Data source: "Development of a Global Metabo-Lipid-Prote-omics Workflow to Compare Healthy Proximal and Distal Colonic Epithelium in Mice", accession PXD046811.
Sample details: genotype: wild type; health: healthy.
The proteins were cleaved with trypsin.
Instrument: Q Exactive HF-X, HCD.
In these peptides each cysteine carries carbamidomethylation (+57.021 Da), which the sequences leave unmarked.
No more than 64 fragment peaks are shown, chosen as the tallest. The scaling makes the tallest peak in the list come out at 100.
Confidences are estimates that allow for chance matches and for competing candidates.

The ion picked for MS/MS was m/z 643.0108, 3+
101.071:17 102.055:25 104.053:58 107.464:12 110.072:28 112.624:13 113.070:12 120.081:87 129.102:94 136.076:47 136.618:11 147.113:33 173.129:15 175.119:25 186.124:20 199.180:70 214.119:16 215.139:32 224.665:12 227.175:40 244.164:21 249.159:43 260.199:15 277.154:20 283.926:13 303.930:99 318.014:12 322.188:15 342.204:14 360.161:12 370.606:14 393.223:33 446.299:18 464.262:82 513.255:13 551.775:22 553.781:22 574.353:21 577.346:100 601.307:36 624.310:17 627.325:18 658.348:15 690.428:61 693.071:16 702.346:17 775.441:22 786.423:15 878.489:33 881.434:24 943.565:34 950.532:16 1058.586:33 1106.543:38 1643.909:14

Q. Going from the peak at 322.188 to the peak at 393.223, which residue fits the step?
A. For a gap of 71.035, the match is alanine (A), with residue mass 71.037.

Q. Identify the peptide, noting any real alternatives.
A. LYFKVDDPAGMLLAAFR
Est. probability: 99%

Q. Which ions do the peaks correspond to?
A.
104.053,imm(M)
120.081,imm(F)
136.076,imm(Y)
175.119,y1
199.180,int(LL-CO)
227.175,int(LL)
249.159,a2
277.154,b2
322.188,y2
393.223,y3
464.262,y4
553.781,b10++
577.346,y5
690.428,y6
878.489,y8
881.434,b7
1106.543,b10

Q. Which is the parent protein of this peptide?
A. Tapasin (Tapbp, Q9R233), residues 67 to 83.

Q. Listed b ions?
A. b2, b7 and b10.

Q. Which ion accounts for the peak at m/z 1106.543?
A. The identity of the m/z 1106.543 peak is b10: the first 10 residues (LYFKVDDPAG), charge 1+.

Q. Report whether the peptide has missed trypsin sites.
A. 1, C-terminal to K4.